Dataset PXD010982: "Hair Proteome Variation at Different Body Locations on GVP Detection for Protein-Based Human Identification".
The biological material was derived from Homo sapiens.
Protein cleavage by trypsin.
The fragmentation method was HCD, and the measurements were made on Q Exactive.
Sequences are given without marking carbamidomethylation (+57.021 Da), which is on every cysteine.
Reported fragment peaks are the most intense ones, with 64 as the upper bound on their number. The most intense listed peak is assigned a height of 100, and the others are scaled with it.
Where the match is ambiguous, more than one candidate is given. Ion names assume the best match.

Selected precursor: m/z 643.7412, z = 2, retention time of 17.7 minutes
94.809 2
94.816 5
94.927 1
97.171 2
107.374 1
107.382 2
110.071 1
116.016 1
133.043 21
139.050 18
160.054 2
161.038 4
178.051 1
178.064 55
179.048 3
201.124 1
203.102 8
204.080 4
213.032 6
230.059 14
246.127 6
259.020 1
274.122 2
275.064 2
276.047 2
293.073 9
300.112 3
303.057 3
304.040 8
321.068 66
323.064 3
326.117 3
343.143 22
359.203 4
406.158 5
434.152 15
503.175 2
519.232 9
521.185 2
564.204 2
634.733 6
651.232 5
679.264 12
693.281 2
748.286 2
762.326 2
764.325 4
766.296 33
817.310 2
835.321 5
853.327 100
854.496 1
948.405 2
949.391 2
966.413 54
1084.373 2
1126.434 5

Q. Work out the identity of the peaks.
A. a1 133.043; int. IS 201.124; y2 203.102; int. CI-CO 246.127; int. CI 274.122; a2 293.073; b2-H2O 303.057; b2 321.068; y3 359.203; a3 406.158; b3 434.152; b4-H2O 503.175; y4 519.232; b4 521.185; int. SCCR 564.204; prec-H2O++ 634.733; y5 679.264; y6-H2O 748.286; y6 766.296; y7-H2O 835.321; y7 853.327; y8-H2O 948.405; y8-NH3 949.391; y8 966.413; b8 1084.373; y9 1126.434

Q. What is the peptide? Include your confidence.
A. CCISSCCRPS
Certainty: very strong
Also possible: none

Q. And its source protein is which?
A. Keratin-associated protein 4-3 (KRTAP4-3, Q9BYR4), residues 44 to 53 (other genes whose proteins hold it: 5).

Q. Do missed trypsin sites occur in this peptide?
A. No site was missed.

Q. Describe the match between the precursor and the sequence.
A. The m/z should be 643.7409 in theory, so the error is +0.5 ppm.

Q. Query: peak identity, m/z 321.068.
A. The m/z 321.068 peak is b2, meaning the first 2 residues (CC), charge 1+.